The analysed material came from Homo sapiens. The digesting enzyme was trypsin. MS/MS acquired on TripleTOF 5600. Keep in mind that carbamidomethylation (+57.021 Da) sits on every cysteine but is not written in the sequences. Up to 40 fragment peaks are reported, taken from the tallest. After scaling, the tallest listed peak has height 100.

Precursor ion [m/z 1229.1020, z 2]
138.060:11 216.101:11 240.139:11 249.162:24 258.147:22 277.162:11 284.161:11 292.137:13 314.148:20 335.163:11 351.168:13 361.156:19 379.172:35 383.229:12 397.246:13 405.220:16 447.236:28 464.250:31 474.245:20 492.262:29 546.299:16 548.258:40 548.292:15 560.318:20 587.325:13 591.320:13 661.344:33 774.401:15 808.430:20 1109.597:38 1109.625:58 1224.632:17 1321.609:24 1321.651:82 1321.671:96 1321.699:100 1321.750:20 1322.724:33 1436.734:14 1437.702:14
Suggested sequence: LSGAYLVDDSDPDTSLFINVCR
How sure: 60%
Measured neutral mass: 2456.189 Da
What each peak is:
138.060 11 ?
216.101 11 ?
240.139 11 b3-18
249.162 24 ?
258.147 22 b3
277.162 11 ?
284.161 11 ?
292.137 13 ?
314.148 20 ?
335.163 11 ?
351.168 13 ?
361.156 19 ?
379.172 35 ?
383.229 12 ?
397.246 13 ?
405.220 16 ?
447.236 28 ?
464.250 31 ?
474.245 20 ?
492.262 29 ?
546.299 16 ?
548.258 40 y4
548.292 15 ?
560.318 20 ?
587.325 13 b6-18
591.320 13 ?
661.344 33 y5
774.401 15 ?
808.430 20 ?
1109.597 38 ?
1109.625 58 ?
1224.632 17 ?
1321.609 24 ?
1321.651 82 y11
1321.671 96 ?
1321.699 100 ?
1321.750 20 ?
1322.724 33 ?
1436.734 14 ?
1437.702 14 ?